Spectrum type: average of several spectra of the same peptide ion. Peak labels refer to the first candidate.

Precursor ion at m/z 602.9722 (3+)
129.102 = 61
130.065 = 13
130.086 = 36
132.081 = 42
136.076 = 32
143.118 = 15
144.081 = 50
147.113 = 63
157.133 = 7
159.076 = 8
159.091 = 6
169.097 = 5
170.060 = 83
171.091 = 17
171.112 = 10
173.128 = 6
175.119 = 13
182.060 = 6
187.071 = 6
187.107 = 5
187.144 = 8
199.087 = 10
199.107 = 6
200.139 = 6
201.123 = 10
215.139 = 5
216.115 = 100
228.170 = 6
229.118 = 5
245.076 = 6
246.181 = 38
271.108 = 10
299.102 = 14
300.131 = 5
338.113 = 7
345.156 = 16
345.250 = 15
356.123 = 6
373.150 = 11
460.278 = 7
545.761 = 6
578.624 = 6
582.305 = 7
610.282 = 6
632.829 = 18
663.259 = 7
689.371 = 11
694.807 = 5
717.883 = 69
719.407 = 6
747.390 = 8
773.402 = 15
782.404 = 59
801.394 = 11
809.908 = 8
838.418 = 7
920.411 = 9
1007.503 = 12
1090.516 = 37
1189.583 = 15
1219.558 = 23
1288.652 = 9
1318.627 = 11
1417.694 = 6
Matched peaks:
  129.102 y1-H2O
  130.086 y1-NH3
  136.076 immonium Y
  143.118 internal GI-CO
  147.113 y1
  159.076 internal SA
  159.091 immonium W
  171.112 internal GI
  173.128 y3²⁺
  187.071 internal EG
  187.144 internal IT-CO
  215.139 internal IT
  216.115 a1
  228.170 y2-H2O
  245.076 internal ED
  246.181 y2
  345.156 a2
  345.250 y3
  373.150 b2
  460.278 y4
  582.305 y10²⁺
  632.829 y11²⁺
  663.259 internal PYSAED
  689.371 y12²⁺
  717.883 y13²⁺
  747.390 y7
  773.402 y14-H2O²⁺
  782.404 y14²⁺
  1007.503 y9
What it could be:
1. [+57.0215]-WEGITRPYSAEDVVK (confidence 0.65)
2. WE[+57.0215]GITRPYSAEDVVK (confidence 0.35)
Same sequence; the site is what is uncertain.

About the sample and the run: Species of origin: Escherichia coli. Fragmentation by HCD.